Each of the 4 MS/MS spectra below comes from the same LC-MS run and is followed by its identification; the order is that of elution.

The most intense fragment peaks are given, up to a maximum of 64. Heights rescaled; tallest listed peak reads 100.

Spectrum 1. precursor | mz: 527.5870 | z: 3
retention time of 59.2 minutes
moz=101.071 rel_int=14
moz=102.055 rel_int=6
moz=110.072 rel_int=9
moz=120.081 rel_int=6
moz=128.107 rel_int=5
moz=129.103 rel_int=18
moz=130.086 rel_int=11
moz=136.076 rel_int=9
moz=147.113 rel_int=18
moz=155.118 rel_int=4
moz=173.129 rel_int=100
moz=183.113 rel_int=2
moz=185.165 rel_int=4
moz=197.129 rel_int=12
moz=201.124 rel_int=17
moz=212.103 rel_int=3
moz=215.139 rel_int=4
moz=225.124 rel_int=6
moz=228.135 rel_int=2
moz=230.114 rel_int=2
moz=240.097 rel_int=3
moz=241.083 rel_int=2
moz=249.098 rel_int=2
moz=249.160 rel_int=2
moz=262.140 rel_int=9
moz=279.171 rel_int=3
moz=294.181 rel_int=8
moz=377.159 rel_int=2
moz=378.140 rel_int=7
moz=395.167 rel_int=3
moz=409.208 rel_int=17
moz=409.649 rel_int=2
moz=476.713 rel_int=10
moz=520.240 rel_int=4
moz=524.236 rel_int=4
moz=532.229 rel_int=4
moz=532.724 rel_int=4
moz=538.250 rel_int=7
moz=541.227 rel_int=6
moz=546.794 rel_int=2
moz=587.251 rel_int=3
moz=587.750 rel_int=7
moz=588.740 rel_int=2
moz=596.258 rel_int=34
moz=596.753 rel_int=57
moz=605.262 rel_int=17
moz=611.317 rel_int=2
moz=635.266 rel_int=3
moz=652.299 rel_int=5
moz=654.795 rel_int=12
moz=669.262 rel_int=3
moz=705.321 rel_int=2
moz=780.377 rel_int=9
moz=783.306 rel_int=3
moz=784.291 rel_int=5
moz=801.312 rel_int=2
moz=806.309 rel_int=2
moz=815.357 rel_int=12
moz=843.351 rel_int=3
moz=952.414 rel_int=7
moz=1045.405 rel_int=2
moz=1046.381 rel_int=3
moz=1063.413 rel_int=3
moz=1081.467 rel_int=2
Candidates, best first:
* (carb)-KTVQEHYQDFDK (85%)
Precursor mass error: +7.9 ppm; Species: Homo sapiens
Fragment annotation:
101.071 immonium Q
102.055 immonium E
110.072 immonium H
120.081 immonium F
129.103 y1-H2O
130.086 y1-NH3
136.076 immonium Y
147.113 y1
173.129 internal-TV-CO
183.113 internal-TV-H2O
201.124 internal-TV
228.135 internal-VQ
262.140 y2
377.159 internal-QEH-H2O
395.167 internal-QEH
409.208 y3
476.713 y7++
524.236 y4
532.229 y8-H2O++
532.724 y8-NH3++
541.227 y8++
596.258 y9-H2O++
596.753 y9-NH3++
605.262 y9++
611.317 b5-H2O
635.266 y5-NH3
652.299 y5
654.795 y10++
705.321 y11++
815.357 y6
952.414 y7
1081.467 y8

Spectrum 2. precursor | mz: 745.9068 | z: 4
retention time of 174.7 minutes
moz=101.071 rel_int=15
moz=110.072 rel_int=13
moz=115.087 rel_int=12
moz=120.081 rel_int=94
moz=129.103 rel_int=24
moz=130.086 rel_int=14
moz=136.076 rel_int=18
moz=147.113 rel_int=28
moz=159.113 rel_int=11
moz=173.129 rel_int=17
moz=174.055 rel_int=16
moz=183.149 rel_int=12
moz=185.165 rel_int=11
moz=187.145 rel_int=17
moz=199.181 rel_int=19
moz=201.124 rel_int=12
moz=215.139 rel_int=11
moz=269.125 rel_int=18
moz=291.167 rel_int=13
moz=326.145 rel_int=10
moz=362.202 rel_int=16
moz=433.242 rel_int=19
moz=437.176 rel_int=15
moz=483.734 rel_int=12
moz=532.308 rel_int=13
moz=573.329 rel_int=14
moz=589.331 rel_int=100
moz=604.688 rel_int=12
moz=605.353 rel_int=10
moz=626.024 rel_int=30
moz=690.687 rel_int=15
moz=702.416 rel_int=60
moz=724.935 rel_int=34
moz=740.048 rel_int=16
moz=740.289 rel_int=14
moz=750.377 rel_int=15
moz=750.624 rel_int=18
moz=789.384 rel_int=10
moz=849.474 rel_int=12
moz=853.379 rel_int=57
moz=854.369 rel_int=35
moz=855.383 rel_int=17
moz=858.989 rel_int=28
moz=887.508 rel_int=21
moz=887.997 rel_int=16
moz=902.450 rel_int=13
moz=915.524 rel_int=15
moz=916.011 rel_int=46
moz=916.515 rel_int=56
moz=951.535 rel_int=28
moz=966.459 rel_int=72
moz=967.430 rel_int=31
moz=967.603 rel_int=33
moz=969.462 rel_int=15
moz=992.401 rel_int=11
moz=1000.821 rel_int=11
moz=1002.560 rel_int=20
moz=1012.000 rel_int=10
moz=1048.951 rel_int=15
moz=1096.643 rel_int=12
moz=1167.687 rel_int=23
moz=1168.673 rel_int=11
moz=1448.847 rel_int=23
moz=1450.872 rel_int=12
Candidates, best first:
* KM(ox)EYDGILIAGGPGNPALAEPLIQNVRK (90%)
Precursor mass error: +4.3 ppm; Species: Homo sapiens
Fragment annotation:
101.071 immonium Q
129.103 y1-H2O
130.086 y1-NH3
136.076 immonium Y
147.113 y1
269.125 internal-PGN
326.145 internal-GPGN
483.734 b8++
724.935 y13++
740.289 b6
853.379 b7
858.989 y16++
887.508 y17++
916.011 y18++
916.515 y18++ 13C
951.535 y19++
966.459 b8
967.603 y8
1096.643 y9
1167.687 y10
1448.847 y13

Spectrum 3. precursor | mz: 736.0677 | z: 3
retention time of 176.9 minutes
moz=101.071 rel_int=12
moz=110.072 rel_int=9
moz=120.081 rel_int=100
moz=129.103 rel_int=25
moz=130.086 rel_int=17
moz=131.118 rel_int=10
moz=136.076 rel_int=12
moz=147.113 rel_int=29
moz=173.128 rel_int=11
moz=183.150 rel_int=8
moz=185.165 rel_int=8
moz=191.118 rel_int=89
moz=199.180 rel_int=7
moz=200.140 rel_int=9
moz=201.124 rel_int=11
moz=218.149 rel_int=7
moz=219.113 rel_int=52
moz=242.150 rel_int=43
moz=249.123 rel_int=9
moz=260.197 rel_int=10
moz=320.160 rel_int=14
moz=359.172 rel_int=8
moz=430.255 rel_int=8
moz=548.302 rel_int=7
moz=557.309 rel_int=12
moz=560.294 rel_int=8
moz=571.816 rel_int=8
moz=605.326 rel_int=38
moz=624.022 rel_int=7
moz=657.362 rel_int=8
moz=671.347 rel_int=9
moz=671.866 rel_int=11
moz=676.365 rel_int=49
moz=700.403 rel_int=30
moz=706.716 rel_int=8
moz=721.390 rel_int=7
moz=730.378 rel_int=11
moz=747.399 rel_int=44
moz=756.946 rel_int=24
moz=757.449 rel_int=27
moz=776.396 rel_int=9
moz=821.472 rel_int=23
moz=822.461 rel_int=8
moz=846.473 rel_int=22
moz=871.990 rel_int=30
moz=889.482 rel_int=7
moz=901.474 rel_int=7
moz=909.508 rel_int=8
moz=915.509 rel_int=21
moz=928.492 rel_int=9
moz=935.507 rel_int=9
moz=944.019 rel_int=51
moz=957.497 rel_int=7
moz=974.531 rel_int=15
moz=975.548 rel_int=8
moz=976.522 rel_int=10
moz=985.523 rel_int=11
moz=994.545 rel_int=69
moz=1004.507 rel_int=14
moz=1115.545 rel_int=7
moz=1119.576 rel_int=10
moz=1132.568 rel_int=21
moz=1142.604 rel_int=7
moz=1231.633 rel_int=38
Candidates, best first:
* AFTGSTEIGRVIQVAAGSSNLK (99%)
Precursor mass error: +2.7 ppm; Species: Homo sapiens
Fragment annotation:
101.071 immonium Q
120.081 immonium F
129.103 y1-H2O
130.086 y1-NH3
147.113 y1
191.118 a2
219.113 b2
242.150 internal-IQ
249.123 internal-FT
260.197 y2
320.160 b3
359.172 b4-H2O
548.302 y5
560.294 b11++
605.326 y6
671.866 b13-H2O++
676.365 y7
700.403 y14++
721.390 b14-H2O++
747.399 y8
756.946 y15++
757.449 y15++ 13C
821.472 y16++
846.473 y9
871.990 y17++
915.509 y18++
935.507 y19-NH3++
944.019 y19++
957.497 y10-NH3
974.531 y10
994.545 y20++
1119.576 b11

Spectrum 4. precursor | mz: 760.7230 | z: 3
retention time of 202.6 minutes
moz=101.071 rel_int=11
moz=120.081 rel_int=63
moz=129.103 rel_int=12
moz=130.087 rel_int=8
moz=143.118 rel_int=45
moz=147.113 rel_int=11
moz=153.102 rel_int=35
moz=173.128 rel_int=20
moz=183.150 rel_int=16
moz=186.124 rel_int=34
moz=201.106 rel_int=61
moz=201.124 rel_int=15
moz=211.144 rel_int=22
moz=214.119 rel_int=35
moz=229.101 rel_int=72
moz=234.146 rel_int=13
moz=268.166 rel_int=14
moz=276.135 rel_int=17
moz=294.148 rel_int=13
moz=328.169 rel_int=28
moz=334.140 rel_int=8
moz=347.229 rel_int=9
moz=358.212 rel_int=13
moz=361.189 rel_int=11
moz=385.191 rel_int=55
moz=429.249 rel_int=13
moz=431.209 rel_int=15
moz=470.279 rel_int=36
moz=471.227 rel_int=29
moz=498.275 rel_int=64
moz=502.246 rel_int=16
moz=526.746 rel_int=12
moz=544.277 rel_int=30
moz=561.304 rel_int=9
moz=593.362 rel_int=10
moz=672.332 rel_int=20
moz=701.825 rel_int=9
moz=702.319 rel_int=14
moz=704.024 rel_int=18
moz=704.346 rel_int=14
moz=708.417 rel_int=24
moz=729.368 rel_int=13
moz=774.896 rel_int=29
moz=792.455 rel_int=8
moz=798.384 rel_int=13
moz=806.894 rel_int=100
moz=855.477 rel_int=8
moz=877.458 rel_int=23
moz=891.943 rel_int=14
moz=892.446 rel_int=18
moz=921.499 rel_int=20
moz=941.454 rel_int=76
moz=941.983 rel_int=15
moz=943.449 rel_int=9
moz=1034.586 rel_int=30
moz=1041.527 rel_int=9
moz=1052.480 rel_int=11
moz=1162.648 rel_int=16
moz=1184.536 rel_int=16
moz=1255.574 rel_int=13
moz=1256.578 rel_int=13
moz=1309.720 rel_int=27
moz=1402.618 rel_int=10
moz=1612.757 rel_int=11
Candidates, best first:
* GIPMVGIPLFADQPDNIAHM(ox)K (99%)
Precursor mass error: +1.3 ppm; Species: Homo sapiens
Fragment annotation:
101.071 immonium Q
120.081 immonium F
129.103 y1-H2O
130.087 y1-NH3
143.118 a2
147.113 y1
153.102 b2-H2O
183.150 internal-IP-CO
201.106 internal-PM-CO
211.144 internal-IP
229.101 internal-PM
268.166 b3
294.148 y2
328.169 internal-PMV
334.140 internal-FAD
358.212 internal-PLF
385.191 internal-PMVG
429.249 internal-PLFA
431.209 y3
470.279 a5
471.227 y8++
498.275 b5
502.246 y4
526.746 y9-NH3++
544.277 internal-PLFAD
672.332 internal-PLFADQ
701.825 y12++
704.024 y19+++
729.368 y6
774.896 y14-CH4SO++
798.384 y14-NH3++
806.894 y14++
877.458 y8-CH4SO
891.943 y16++
892.446 y16++ 13C
941.454 y8
1052.480 y9-NH3
1184.536 y10
1255.574 y11
1256.578 y11 13C
1612.757 y14

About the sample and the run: Organism: Homo sapiens. Sample conditions: method: Q Exactive, LC-MS/MS. Note that fragmentation was by HCD.